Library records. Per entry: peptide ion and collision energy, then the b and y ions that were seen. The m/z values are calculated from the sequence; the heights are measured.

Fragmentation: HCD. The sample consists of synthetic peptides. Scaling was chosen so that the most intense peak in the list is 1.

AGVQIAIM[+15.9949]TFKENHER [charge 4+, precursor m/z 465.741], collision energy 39
129.066	0.43 (b2)
175.119	0.77 (y1)
228.134	0.46 (b3)
304.162	0.23 (y2)
356.193	0.20 (b4)
406.704	0.27 (y6++)
441.220	0.23 (y3)
469.277	0.04 (b5)
480.238	0.32 (y7++)
530.762	0.35 (y8++)
540.314	0.04 (b6)
555.263	0.68 (y4)
604.280	0.47 (y9++)
660.822	0.10 (y10++)
684.306	1.00 (y5)
696.340	0.15 (y11++)
812.401	0.74 (y6)
959.469	0.47 (y7)
1060.517	0.35 (y8)

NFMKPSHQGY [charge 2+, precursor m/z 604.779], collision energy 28
182.081	0.11 (y1)
239.103	0.04 (y2)
262.119	0.69 (b2)
367.161	0.16 (y3)
393.159	0.39 (b3)
408.704	0.04 (y7++)
421.703	0.09 (b7++)
474.224	0.12 (y8++)
485.732	0.43 (b8++)
504.220	0.17 (y4)
514.243	0.24 (b9++)
521.254	0.02 (b4)
547.758	0.22 (y9++)
591.252	0.06 (y5)
618.307	0.01 (b5)
688.305	1.00 (y6)
705.339	0.02 (b6)
816.400	0.38 (y7)
842.398	0.29 (b7)
947.440	0.48 (y8)
970.456	0.01 (b8)
1094.509	0.02 (y9)

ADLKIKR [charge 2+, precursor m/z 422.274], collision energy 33
175.119	0.73 (y1)
187.071	0.14 (b2)
272.700	0.25 (y4++)
303.214	0.28 (y2)
329.242	0.65 (y5++)
386.756	0.33 (y6++)
416.298	1.00 (y3)
541.334	0.05 (b5)
544.393	0.84 (y4)
657.477	0.30 (y5)
772.504	0.07 (y6)

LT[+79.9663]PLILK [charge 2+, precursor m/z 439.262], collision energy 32
147.113	0.34 (y1)
260.197	0.43 (y2)
292.213	0.19 (y5++)
295.105	0.19 (b2)
373.281	0.38 (y3)
392.158	0.01 (b3)
486.365	0.28 (y4)
505.242	0.02 (b4)
583.418	1.00 (y5)
764.432	0.02 (y6)

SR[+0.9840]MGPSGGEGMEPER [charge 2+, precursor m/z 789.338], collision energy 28
175.119	0.06 (y1)
245.124	0.61 (b2)
376.165	0.21 (b3)
401.214	0.44 (y3)
530.257	0.08 (y4)
573.248	0.55 (y11++)
601.759	0.45 (y12++)
667.279	0.58 (y13++)
718.319	0.33 (y6)
904.383	0.23 (y8)
961.404	0.50 (y9)
1048.419	0.20 (b11)
1145.489	0.71 (y11)
1202.511	1.00 (y12)
1333.551	0.76 (y13)

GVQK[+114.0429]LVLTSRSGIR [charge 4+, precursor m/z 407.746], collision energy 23
157.097	0.05 (b2)
175.119	0.01 (y1)
264.150	0.03 (b4++)
285.156	0.03 (b3)
297.179	0.03 (y8+++)
320.692	0.02 (b5++)
338.198	0.04 (y6++)
370.227	0.03 (b6++)
388.722	0.32 (y7++)
445.264	1.00 (y8++)
448.609	0.05 (y11+++)
485.288	0.09 (b13+++)
491.295	0.09 (y12+++)
494.799	0.46 (y9++)
527.294	0.05 (b4)
551.341	0.12 (y10++)
640.378	0.16 (b5)
642.375	0.01 (b11++)
739.446	0.04 (b6)

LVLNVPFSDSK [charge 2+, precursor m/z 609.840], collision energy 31
213.160	0.38 (b2)
234.145	0.07 (y2)
326.244	0.04 (b3)
340.666	0.02 (y6++)
349.172	0.03 (y3)
436.204	0.08 (y4)
440.287	0.07 (b4)
539.355	0.04 (b5)
583.272	0.04 (y5)
680.325	1.00 (y6)
779.393	0.17 (y7)
893.436	0.23 (y8)
1006.520	0.42 (y9)
1105.589	0.03 (y10)

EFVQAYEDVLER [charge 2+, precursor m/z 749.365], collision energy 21
175.119	0.40 (y1)
277.118	0.43 (b2)
304.162	0.27 (y2)
376.187	0.22 (b3)
417.246	0.11 (y3)
504.245	0.24 (b4)
561.775	0.24 (y9++)
575.282	0.27 (b5)
611.309	0.45 (y10++)
631.341	0.12 (y5)
738.346	0.12 (b6)
760.384	0.53 (y6)
923.447	1.00 (y7)
994.484	0.83 (y8)
1122.543	0.56 (y9)
1221.611	0.24 (y10)